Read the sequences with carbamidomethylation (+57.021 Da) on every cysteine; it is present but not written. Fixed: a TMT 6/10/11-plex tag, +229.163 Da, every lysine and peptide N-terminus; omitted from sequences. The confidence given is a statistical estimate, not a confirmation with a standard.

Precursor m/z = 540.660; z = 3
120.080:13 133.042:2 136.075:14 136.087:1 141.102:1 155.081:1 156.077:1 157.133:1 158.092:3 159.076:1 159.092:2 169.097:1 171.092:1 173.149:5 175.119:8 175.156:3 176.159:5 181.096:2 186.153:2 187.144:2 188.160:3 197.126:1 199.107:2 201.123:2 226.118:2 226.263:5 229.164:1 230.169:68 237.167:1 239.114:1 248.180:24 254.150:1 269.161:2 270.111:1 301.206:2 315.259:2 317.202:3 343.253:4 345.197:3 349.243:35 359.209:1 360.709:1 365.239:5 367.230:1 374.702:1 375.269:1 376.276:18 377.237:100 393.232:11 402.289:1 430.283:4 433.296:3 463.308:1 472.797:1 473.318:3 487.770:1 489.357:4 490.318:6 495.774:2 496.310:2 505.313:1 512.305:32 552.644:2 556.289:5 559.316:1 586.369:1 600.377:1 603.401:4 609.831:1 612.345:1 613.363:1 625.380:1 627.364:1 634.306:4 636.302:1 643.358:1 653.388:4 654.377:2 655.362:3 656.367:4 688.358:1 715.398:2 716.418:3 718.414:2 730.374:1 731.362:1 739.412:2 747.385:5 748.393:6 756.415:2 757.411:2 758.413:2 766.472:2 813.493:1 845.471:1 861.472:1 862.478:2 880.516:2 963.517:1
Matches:
* IFYINHNIK (prob. 90%)
PTMs: only the fixed ones
Molecular formula: C72[13C]8H124N16[15N]2O17
Theoretical neutral mass: 1618.9601 Da
Share of listed intensity explained: 28%
Bond coverage: 8 of 8
Protein: E3 ubiquitin-protein ligase NEDD4 (NEDD4, P46934)
Protein positions: 908-916
Taxon: Homo sapiens
Order not shown by the fragments: none
Fragment annotation:
  230.169 cleaved tag
  376.276 y1
  136.075 imm(Y)
  120.080 imm(F)
  490.318 b2
  653.388 b3
  343.253 b1
  603.401 y3
  489.357 y2
  880.516 b5
  766.472 b4
  315.259 a1
  586.369 y3-NH3
  625.380 a3

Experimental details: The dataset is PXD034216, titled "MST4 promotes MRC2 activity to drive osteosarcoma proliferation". Derived from Homo sapiens. Enzymatic digestion was performed using trypsin. Spectra were recorded on Orbitrap Fusion using HCD fragmentation.